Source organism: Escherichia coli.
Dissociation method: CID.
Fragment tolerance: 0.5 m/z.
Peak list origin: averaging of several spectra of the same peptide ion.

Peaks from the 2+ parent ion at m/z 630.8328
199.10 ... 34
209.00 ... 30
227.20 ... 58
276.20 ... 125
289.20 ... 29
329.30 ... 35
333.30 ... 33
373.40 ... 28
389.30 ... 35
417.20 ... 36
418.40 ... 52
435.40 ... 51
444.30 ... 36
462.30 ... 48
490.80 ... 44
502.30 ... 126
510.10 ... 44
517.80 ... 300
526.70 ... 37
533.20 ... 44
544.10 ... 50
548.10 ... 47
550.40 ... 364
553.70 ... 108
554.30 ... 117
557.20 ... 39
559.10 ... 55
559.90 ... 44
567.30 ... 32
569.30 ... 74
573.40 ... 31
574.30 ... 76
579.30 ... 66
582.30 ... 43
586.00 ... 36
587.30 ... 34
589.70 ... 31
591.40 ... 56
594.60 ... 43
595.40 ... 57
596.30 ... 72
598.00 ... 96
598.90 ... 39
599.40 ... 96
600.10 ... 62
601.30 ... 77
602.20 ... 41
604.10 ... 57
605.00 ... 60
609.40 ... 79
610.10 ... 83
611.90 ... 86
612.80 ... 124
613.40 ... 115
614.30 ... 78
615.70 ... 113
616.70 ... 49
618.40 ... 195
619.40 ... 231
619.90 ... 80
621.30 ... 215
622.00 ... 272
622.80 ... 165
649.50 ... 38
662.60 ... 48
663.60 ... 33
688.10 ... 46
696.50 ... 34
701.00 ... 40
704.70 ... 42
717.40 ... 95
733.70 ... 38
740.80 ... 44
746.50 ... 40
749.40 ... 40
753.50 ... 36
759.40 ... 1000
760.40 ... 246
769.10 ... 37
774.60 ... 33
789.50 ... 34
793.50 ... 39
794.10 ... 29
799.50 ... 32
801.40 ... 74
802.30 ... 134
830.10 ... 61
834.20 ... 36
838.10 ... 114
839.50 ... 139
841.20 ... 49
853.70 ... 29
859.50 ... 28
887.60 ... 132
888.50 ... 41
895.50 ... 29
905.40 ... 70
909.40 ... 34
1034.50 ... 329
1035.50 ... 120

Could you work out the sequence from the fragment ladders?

The precursor appears at m/z 630.8328 with charge 2+; its neutral mass is 1259.651 Da.

Reading from the C-terminal end, the y series starts at water plus a proton (19.018):
y2 276.20: +257.18 = a gap that fits A + W, or E + K/Q, or R + T (order open)
y3 333.30: +57.10 = G
y4 462.30: +129.00 = E
y5 591.40: +129.10 = E
y7 759.40: +168.00 = a gap that fits A + P (order open)
y8 887.60: +128.20 = K/Q
y9 1034.50: +146.90 = F
Interval from the last y ion to the full peptide (MH+): 226.16 = a gap that fits E + P, or L/I + L/I (order open)

b ladder (N-terminus first), start = proton (1.007):
b2 227.20: +226.19 = a gap that fits E + P, or L/I + L/I (order open)
b4 502.30: +275.10 = a gap that fits F + K/Q, or K/Q + M(+15.99) (order open)
b5 599.40: +97.10 = P
b7 799.50: +200.10 = a gap that fits A + E, or C + P, or L/I + S, or T + V (order open)

Between the cleavages of b 599.40 and y 591.40, by the precursor mass: 70.87 = A

That gives [226.19]F(K/Q)PAEEG[257.18]; these steps do not settle the rest.

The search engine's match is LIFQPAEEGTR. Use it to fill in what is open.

LI weighs 226.168, for the gap of 226.19.
TR weighs 257.149, for the gap of 257.18.
Total: 1259.651 Da calculated, 1259.651 Da from the precursor.

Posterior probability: 0.99
Peak assignments: b2 (227.20); y2 (276.20); y3 (333.30); y4 (462.30); b4 (502.30); y9^2 (517.80); y5 (591.40); b5 (599.40); precursor-18^2 (622.00); y7 (759.40); y7 M+1 (760.40); b7 (799.50); y8 (887.60); y8 M+1 (888.50); y9 (1034.50); y9 M+1 (1035.50)